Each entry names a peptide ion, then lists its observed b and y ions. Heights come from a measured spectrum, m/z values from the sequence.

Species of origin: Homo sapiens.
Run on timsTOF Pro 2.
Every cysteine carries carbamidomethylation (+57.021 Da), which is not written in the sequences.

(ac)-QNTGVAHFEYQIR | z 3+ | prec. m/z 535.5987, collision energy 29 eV
```
* 288.203 (32) y2
* 290.166 (100) y4(2+)
* 386.167 (46) b3
* 579.325 (43) y4
* 595.267 (68) b10(2+)
* 660.838 (52) y11(2+)
* 717.860 (54) y12(2+)
```

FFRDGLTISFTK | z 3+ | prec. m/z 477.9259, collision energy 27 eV
```
* 395.229 (21) y3
* 482.261 (50) y4
* 566.272 (81) b4
* 595.345 (100) y5
* 623.294 (16) b5
* 736.378 (40) b6
* 837.425 (23) b7
```

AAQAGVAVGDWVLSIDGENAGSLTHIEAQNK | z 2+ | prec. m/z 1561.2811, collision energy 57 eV
```
* 498.267 (83) b6
* 668.373 (100) b8
* 840.421 (30) b10
* 1197.622 (35) y11
* 1553.796 (32) b16
* 1568.766 (13) y15
* 1683.793 (88) y16
```

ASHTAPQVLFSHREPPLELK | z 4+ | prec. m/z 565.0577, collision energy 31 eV
```
* 260.197 (63) y2
* 347.169 (62) b7(2+)
* 389.239 (47) y3
* 397.183 (25) b4
* 468.220 (35) b5
* 502.324 (26) y4
* 559.819 (63) y9(2+)
* 565.273 (56) b6
* 599.376 (35) y5
* 603.336 (52) y10(2+)
* 676.870 (100) y11(2+)
* 693.331 (70) b7
* 696.429 (32) y6
* 733.412 (80) y12(2+)
* 782.946 (71) y13(2+)
* 792.400 (23) b8
* 999.513 (11) b18(2+)
```

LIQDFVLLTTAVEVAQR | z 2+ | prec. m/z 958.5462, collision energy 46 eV
```
* 355.234 (32) b3
* 374.215 (44) y3
* 470.261 (100) b4
* 473.283 (22) y4
* 602.326 (14) y5
* 617.329 (37) b5
* 701.394 (33) y6
* 716.398 (30) b6
* 772.431 (14) y7
* 829.482 (15) b7
* 873.479 (44) y8
* 942.566 (15) b8
* 974.527 (49) y9
* 1087.611 (50) y10
* 1200.695 (91) y11
* 1299.763 (15) y12
* 1446.832 (12) y13
```

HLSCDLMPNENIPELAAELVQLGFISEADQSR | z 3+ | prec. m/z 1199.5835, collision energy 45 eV
```
* 262.151 (34) y2
* 498.213 (36) b4
* 505.237 (57) y4
* 576.274 (24) y5
* 611.807 (47) y11(2+)
* 613.240 (50) b5
* 675.836 (46) y12(2+)
* 705.316 (25) y6
* 792.348 (53) y7
* 825.866 (23) b14(2+)
* 857.364 (24) b7
* 905.432 (24) y8
* 917.927 (10) b16(2+)
* 953.445 (11) b17(2+)
* 1017.967 (63) b18(2+)
* 1052.501 (44) y9
* 1074.509 (100) b19(2+)
* 1109.522 (22) y10
* 1188.072 (51) b21(2+)
* 1200.624 (44) y22(2+)
* 1222.606 (12) y11
* 1244.614 (20) b22(2+)
* 1350.665 (11) y12
* 1424.630 (41) b12
* 1449.733 (19) y13
* 1562.817 (32) y14
```

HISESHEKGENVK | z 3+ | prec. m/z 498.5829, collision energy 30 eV
```
* 251.150 (16) b2
* 338.182 (36) b3
* 360.224 (47) y3
* 503.241 (100) b9(2+)
* 546.288 (36) y5
* 554.257 (49) b5
* 622.299 (70) y11(2+)
* 674.383 (19) y6
* 691.316 (61) b6
* 803.426 (16) y7
```

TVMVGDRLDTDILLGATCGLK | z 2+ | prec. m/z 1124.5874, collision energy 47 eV
```
* 317.218 (59) y3
* 477.249 (40) y4
* 706.355 (83) y7
* 819.439 (48) y8
* 987.493 (21) b9
* 1045.607 (17) y10
* 1203.567 (100) b11
* 1261.682 (17) y12
* 1316.651 (19) b12
* 1429.736 (98) b13
* 1542.820 (55) b14
```

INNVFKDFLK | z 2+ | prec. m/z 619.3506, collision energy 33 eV
```
* 228.134 (66) b2
* 260.197 (63) y2
* 342.177 (33) b3
* 407.265 (22) y3
* 441.246 (28) b4
* 522.292 (100) y4
* 588.314 (12) b5
* 650.387 (14) y5
* 797.456 (65) y6
* 831.436 (41) b7
* 896.524 (36) y7
* 978.504 (29) b8
* 1010.567 (29) y8
* 1124.610 (44) y9
```

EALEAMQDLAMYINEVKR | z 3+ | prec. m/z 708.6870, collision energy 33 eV
```
* 201.087 (52) b2
* 314.171 (70) b3
* 379.730 (42) y6(2+)
* 443.214 (8) b4
* 461.261 (100) y7(2+)
* 514.251 (32) b5
* 526.781 (62) y8(2+)
* 531.325 (55) y4
* 562.300 (34) y9(2+)
* 618.842 (30) y10(2+)
* 645.368 (49) y5
* 676.356 (23) y11(2+)
* 740.385 (83) y12(2+)
* 758.452 (9) y6
* 805.905 (73) y13(2+)
* 841.424 (43) y14(2+)
* 888.377 (30) b8
* 905.945 (48) y15(2+)
* 921.515 (31) y7
* 962.487 (36) y16(2+)
* 1001.461 (11) b9
* 1052.556 (52) y8
* 1072.498 (8) b10
* 1123.593 (40) y9
* 1236.677 (25) y10
* 1351.704 (18) y11
* 1479.762 (31) y12
```

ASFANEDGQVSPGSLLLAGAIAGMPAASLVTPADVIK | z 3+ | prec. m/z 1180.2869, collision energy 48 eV
```
* 377.182 (43) b4
* 491.225 (19) b5
* 641.374 (100) y13(2+)
* 642.382 (57) y6
* 706.895 (33) y14(2+)
* 743.430 (18) y7
* 770.924 (45) y16(2+)
* 827.466 (64) y17(2+)
* 842.498 (42) y8
* 920.374 (15) b9
* 955.582 (42) y9
* 1019.443 (73) b10
* 1042.614 (33) y10
* 1106.475 (60) b11
* 1113.651 (36) y11
* 1260.549 (16) b13
* 1281.741 (63) y13
* 1347.581 (55) b14
* 1402.783 (40) y30(2+)
* 1412.782 (66) y14
* 1469.803 (64) y15
* 1540.840 (15) y16
* 1653.924 (63) y17
* 1686.833 (60) b17
```

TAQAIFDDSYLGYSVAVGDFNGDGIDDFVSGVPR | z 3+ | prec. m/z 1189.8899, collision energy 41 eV
```
* 272.172 (55) y2
* 428.262 (100) y4
* 485.272 (18) b5
* 515.294 (82) y5
* 632.340 (89) b6
* 724.344 (38) y14(2+)
* 747.367 (46) b7
* 876.457 (18) y8
* 1062.006 (50) y21(2+)
* 1161.590 (20) y11
* 1225.573 (43) b11
* 1228.590 (46) y24(2+)
* 1276.617 (52) y12
* 1282.595 (84) b12
* 1333.638 (20) y13
* 1468.665 (86) y28(2+)
* 1631.759 (20) b15
```